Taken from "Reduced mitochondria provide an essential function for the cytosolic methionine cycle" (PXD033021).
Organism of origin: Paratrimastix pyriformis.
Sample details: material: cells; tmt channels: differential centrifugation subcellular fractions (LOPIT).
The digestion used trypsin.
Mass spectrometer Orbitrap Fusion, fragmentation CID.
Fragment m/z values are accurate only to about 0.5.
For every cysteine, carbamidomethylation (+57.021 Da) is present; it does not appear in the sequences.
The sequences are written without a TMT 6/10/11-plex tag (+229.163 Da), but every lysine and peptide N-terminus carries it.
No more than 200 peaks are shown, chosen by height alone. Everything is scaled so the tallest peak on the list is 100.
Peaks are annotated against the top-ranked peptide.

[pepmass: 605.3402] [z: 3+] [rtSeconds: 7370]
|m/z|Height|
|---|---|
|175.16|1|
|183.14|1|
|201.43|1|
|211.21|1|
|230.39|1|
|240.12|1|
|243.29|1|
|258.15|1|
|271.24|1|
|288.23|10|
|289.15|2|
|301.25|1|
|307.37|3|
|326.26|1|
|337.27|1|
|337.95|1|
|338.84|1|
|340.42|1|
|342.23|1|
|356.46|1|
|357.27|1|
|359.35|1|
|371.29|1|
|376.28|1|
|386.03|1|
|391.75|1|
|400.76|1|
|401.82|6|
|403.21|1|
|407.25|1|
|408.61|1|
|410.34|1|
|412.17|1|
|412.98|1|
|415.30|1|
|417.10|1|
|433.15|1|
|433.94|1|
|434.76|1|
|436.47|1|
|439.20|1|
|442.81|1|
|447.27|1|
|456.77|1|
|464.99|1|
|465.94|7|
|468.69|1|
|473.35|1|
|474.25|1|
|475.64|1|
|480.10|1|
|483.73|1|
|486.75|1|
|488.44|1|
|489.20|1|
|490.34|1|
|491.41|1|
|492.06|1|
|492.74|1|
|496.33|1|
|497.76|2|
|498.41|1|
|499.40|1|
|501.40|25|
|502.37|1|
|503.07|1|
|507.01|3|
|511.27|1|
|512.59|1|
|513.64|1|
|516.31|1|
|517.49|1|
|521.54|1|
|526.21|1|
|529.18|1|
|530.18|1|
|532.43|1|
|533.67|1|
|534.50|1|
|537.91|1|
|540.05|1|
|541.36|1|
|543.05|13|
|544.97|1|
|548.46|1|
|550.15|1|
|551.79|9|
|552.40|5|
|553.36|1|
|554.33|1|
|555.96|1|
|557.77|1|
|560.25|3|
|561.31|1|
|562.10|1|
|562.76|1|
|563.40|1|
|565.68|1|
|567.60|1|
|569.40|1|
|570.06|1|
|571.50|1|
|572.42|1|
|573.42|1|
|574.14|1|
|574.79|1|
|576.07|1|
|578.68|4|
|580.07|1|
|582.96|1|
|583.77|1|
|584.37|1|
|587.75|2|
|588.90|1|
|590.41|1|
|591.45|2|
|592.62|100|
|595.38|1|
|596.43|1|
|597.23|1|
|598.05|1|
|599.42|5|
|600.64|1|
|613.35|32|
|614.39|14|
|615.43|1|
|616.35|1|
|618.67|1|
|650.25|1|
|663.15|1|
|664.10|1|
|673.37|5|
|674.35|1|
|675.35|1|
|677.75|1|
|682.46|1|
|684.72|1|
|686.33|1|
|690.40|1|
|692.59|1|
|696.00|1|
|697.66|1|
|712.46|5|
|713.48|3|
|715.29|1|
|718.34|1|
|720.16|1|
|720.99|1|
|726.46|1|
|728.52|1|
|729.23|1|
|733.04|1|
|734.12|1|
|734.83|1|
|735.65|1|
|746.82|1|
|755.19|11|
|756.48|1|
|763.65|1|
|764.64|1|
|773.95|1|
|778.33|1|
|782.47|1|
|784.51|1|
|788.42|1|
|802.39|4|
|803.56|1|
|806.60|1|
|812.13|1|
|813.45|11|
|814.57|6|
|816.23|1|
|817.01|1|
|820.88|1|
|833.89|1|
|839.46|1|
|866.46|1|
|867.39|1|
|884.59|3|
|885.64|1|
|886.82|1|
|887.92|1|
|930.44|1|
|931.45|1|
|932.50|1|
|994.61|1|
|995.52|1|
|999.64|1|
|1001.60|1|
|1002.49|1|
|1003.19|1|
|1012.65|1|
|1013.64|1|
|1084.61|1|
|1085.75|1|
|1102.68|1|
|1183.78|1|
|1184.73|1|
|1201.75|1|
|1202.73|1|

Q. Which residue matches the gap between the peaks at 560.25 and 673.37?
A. The gap equals 113.12 and corresponds to leucine or isoleucine (L/I), which has a residue mass of 113.08.

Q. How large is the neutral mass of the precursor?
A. 1812.999 Da, found by subtracting 1.00728 from the m/z and multiplying the difference by 3.

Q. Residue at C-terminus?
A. Arginine [R].

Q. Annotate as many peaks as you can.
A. [(592.62, "b10-H2O²⁺"), (613.35, "y5"), (501.40, "b8²⁺"), (614.39, "y5 M+1"), (543.05, "b9-H2O²⁺"), (755.19, "b13-H2O²⁺"), (813.45, "y7"), (288.23, "y2"), (551.79, "b9²⁺"), (465.94, "b7²⁺"), (401.82, "b6²⁺"), (814.57, "y7 M+1"), (673.37, "b5"), (712.46, "y6"), (599.42, "parent-H2O³⁺"), (802.39, "b6"), (560.25, "b4"), (884.59, "y8"), (507.01, "y9²⁺"), (713.48, "y6 M+1"), (307.37, "y5²⁺"), (803.56, "b6 M+1"), (674.35, "b5 M+1"), (885.64, "y8 M+1"), (561.31, "b4 M+1")]

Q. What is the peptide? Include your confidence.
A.
- AMGALEQATVPLDIR - 0.99

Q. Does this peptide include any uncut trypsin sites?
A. No site was missed.

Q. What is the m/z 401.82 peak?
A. That's b6²⁺ at m/z 401.82, in other words the first 6 residues (AMGALE), charge 2+.

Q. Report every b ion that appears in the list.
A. b4, b5, b6, b7, b8 and b9.